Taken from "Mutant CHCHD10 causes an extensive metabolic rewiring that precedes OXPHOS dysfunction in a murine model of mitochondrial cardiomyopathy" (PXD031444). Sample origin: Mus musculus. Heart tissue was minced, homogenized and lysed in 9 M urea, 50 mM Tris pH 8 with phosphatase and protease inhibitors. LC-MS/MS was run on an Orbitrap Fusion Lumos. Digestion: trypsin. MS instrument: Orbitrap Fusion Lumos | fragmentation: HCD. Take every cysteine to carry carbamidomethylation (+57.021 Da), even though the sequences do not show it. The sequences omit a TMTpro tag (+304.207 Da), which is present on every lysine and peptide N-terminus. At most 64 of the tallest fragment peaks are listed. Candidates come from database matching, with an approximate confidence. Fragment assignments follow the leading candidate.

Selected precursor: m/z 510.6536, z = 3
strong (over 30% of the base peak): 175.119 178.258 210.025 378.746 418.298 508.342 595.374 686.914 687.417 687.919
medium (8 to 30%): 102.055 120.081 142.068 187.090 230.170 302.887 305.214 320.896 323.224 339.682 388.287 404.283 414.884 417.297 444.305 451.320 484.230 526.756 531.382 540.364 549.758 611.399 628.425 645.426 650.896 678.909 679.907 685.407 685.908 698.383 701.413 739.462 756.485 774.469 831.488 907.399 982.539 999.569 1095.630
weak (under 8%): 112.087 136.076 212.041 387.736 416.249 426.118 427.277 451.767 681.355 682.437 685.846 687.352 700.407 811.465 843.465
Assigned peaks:
y1	175.119
y3	444.305
y5	628.425
y7	756.485
y7^2	378.746
y9	999.569
b1	418.298
b2	531.382
b3	645.426
b4	774.469
b5	831.488
y3-NH3	427.277
y4-NH3	540.364
y5-NH3	611.399
y6-NH3	682.437
y7-NH3	739.462
y9-NH3	982.539
y10-NH3	1095.630
immonium E	102.055
immonium R-NH3	112.087
intact tag	305.214
Interpretation: IINEGAAILRR, 99%
Modifications: only the fixed ones
Molecular formula: C61[13C]7H121N19[15N]2O18
Error: +1.0 ppm
Protein match: Serine/threonine-protein phosphatase 2B catalytic subunit beta isoform (Ppp3cb, P48453)
Residues: 73-83
Precursor neutral mass: 1528.939 Da
Order taken from the database: A7-I8, L9-R10